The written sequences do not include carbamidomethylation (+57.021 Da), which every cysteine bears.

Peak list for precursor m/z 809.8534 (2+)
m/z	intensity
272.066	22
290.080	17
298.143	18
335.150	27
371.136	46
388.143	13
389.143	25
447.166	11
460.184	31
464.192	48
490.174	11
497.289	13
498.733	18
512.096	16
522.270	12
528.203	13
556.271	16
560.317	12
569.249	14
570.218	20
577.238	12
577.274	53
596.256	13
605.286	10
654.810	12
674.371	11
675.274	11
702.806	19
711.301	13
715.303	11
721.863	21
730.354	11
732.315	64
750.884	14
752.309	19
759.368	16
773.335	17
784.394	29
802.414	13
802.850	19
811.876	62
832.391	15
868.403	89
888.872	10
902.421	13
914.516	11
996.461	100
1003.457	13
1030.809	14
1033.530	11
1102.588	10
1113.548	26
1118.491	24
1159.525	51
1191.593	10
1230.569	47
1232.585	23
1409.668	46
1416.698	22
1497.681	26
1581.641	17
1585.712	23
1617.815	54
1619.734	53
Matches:
1) ECVAYQYQLECR (confidence 0.99)
Modified residues: only the fixed ones
Monoisotopic mass: 1617.6916 Da
Share of listed intensity explained: 38%
Bonds covered: 8 of 11
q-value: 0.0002
Labelled peaks:
| m/z | ion |
|---|---|
| 272.07 | b2-H2O |
| 290.08 | b2 |
| 335.15 | y2 |
| 371.14 | b3-H2O |
| 389.14 | b3 |
| 447.17 | y3-NH3 |
| 460.18 | b4 |
| 464.19 | y3 |
| 498.73 | y7(2+) |
| 577.27 | y4 |
| 868.40 | y6 |
| 996.46 | y7 |
| 1159.53 | y8 |
| 1230.57 | y9 |

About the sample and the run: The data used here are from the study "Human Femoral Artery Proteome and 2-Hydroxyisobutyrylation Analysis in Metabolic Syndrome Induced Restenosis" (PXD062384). In terms of species, the sample is from Homo sapiens. The proteins were cleaved with trypsin. MS/MS acquired on timsTOF Pro. Multiply charged fragments may be listed at their singly charged m/z, since the data were charge-deconvoluted.